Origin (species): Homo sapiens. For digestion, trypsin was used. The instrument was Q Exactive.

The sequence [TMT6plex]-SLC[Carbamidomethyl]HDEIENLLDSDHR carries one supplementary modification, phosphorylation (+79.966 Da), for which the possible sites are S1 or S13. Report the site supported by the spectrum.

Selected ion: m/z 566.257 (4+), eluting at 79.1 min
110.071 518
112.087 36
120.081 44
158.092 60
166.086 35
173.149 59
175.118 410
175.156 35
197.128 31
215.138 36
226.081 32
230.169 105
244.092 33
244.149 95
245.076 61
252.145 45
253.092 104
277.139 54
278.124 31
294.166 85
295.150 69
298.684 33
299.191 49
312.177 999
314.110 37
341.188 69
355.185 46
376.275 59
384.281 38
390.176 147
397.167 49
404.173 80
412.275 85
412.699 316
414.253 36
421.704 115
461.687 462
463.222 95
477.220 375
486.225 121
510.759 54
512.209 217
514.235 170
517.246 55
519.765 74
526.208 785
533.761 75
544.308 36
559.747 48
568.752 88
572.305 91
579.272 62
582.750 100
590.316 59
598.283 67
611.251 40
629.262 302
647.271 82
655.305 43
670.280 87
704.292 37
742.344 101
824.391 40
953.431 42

The site is S1: [TMT6plex]-S[Phospho]LC[Carbamidomethyl]HDEIENLLDSDHR. S1 fits b5 2+ at 461.687, b6 2+ at 526.208 and y5 at 629.262; the alternative, S13, fails to.

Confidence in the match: confident, 99%
Assignments: {"y2": 312.177, "b6 2+": 526.208, "imm. H": 110.071, "b5 2+": 461.687, "y1": 175.118, "b6-H3PO4 2+": 477.220, "b5-H3PO4 2+": 412.699, "y5": 629.262, "y4": 514.235, "cleaved tag": 230.169, "HD internal": 253.092, "y6": 742.344, "b7 2+": 582.750, "b3-H3PO4": 572.305, "b3": 670.280, "y2-H2O": 294.166, "b2-H3PO4": 412.275, "b8 2+": 647.271, "b4 2+": 404.173, "b7-H3PO4 2+": 533.761, "y2-NH3": 295.150, "b8-H3PO4 2+": 598.283, "DE internal": 245.076, "y1-NH3": 158.092, "b1": 397.167, "b4-H3PO4 2+": 355.185, "b9-H3PO4 2+": 655.305, "b6-H3PO4": 953.431, "b5-H3PO4": 824.391, "y5-H2O": 611.251, "b9 2+": 704.292, "imm. R-NH3": 112.087, "EN internal": 244.092, "EN-H2O internal": 226.081}